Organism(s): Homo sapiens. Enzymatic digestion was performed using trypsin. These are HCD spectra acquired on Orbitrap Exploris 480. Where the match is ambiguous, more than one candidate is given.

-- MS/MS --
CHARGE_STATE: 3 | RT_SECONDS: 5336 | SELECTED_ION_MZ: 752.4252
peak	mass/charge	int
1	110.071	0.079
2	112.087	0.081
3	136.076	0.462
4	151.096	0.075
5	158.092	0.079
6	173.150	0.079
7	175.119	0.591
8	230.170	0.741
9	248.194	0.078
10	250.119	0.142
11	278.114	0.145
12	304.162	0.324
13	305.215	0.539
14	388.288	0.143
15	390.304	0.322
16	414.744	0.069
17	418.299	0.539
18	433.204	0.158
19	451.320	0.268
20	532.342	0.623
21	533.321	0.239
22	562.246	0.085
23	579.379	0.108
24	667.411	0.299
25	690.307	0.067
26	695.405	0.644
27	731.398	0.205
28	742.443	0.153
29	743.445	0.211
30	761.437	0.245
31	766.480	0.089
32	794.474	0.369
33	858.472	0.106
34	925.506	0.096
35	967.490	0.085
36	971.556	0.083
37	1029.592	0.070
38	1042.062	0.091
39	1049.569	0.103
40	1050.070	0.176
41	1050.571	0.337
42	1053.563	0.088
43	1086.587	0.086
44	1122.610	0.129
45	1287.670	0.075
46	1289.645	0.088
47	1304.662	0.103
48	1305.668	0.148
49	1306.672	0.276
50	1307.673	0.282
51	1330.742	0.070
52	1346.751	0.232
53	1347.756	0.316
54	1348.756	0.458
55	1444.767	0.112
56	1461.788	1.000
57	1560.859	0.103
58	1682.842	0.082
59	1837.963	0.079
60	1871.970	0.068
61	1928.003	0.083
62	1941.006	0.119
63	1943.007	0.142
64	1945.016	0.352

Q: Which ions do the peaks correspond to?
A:
* 175.12 = y1 +R
* 304.16 = y2 +E
* 433.20 = y3 +E
* 562.25 = y4 +E
* 690.31 = y5 +Q
* 1122.61 = y6 +K[TMTpro]
* 1461.79 = y9 +PLE
* 731.40 = y9 2+
* 1560.86 = y10 +V
* 1837.96 = y12 +NY
* 418.30 = b1 +[TMTpro]-L
* 532.34 = b2 +N
* 695.41 = b3 +Y
* 794.47 = b4 +V
* 158.09 = y1-NH3
* 1444.77 = y9-NH3
* 390.30 = a1
* 667.41 = a3
* 766.48 = a4
* 250.12 = NY-CO internal
* 278.11 = NY internal
* 1029.59 = PLEK[TMTpro]QE internal
* 112.09 = R-NH3 immonium
* 136.08 = Y immonium
* 305.22 = intact tag

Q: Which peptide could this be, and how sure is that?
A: {"[TMTpro]-LNYVPLEK[TMTpro]QEEER": "almost certain"}

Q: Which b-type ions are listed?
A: b1, b2, b3 and b4.

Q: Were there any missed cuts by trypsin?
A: 1, C-terminal to K8.